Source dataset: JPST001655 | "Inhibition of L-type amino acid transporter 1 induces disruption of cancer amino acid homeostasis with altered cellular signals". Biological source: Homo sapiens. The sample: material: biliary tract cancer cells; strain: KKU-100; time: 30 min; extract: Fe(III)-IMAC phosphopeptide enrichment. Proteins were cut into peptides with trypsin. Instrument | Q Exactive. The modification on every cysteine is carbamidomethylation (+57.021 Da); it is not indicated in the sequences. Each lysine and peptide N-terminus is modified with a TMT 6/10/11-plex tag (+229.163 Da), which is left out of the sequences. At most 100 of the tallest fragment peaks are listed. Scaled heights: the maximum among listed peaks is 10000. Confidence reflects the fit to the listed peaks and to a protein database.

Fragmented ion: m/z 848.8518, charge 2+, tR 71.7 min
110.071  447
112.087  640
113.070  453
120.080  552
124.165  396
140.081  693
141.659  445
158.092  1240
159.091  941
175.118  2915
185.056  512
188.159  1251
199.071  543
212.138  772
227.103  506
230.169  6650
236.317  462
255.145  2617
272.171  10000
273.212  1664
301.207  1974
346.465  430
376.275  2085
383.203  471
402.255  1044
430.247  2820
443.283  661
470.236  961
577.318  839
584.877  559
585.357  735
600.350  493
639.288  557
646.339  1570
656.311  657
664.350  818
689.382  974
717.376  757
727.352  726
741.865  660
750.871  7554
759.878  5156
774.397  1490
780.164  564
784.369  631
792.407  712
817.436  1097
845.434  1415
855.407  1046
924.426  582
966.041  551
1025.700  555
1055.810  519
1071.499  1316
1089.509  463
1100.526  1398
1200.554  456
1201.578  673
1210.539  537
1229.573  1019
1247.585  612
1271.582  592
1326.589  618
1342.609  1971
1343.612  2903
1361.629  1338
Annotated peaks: 175.118 [y1] | 272.171 [y2] | 301.207 [b1] | 430.247 [b2] | 577.318 [b3] | 158.092 [y1-NH3] | 255.145 [y2-NH3] | 383.203 [y3-H2O] | 470.236 [y4-H3PO4] | 656.311 [y5-H3PO4] | 727.352 [y6-H3PO4] | 784.369 [y7-H3PO4] | 855.407 [y8-H3PO4] | 646.339 [b4-H3PO4] | 717.376 [b5-H3PO4] | 774.397 [b6-H3PO4] | 845.434 [b7-H3PO4] | 273.212 [a1] | 402.255 [a2] | 227.103 [internal EP] | 112.087 [imm(R-NH3)] | 120.080 [imm(F)] | 159.091 [imm(W)] | 230.169 [tag ion]
Interpretation: AEFS(ph)AGAWS(ph)EPR
Probability: 0.99
Modifications: phosphorylation on S4 and phosphorylation on S9
Formula: C66[13C]4H104N17[15N]O27P2
Monoisotopic mass: 1695.6898 Da
Error: -0.4 ppm
Matched intensity: 49%
Bonds covered: 5 of 11
Protein: ADP-ribosylation factor-like protein 6-interacting protein 6 (ARL6IP6, Q8N6S5)
Protein positions: 57-68
Organism: Homo sapiens
Precursor neutral mass: 1695.689 Da